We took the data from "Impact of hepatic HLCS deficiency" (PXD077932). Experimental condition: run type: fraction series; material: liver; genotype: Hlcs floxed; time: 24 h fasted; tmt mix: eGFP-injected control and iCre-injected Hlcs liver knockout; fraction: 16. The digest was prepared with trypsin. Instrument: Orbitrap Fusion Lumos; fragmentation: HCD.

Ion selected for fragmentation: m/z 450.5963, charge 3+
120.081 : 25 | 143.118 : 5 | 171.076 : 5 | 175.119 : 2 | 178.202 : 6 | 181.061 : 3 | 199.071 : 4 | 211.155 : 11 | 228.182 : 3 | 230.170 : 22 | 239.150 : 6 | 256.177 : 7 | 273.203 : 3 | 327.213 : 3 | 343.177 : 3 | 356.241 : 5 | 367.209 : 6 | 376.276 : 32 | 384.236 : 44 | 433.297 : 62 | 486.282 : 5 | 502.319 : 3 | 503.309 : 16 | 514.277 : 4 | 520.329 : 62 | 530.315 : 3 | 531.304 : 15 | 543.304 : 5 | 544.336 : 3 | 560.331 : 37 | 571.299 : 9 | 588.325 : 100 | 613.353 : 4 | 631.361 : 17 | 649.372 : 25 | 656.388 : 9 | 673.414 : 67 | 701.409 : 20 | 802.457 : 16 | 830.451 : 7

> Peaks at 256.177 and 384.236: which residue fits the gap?
Difference 128.059, in line with glutamine (Q) (residue mass 128.059).

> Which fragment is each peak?
376.276 is y1 +K(+229.16), 433.297 is y2 +G, 520.329 is y3 +S, 649.372 is y4 +E, 256.177 is b2 +RV, 384.236 is b3 +Q, 531.304 is b4 +F, 588.325 is b5 +G, 701.409 is b6 +I, 830.451 is b7 +E, 502.319 is y3-18, 631.361 is y4-18, 802.457 is y6-17, 239.150 is b2-17, 120.081 is b2-17(2+), 367.209 is b3-17, 514.277 is b4-17, 571.299 is b5-17, 228.182 is a2, 356.241 is a3, 503.309 is a4, 560.331 is a5, 673.414 is a6, 230.170 is tag ion

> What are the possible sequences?
RVQFGIESGK(+229.16)
Estimated confidence: 99%

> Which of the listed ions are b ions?
b2, b3, b4, b5, b6 and b7.

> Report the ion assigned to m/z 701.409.
What appears at m/z 701.409 is b6, namely the first 6 residues (RVQFGI), charge 1+.

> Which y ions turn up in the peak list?
y1, y2, y3 and y4.

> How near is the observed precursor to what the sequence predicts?
Calculated m/z: 450.5961; error: +0.4 ppm.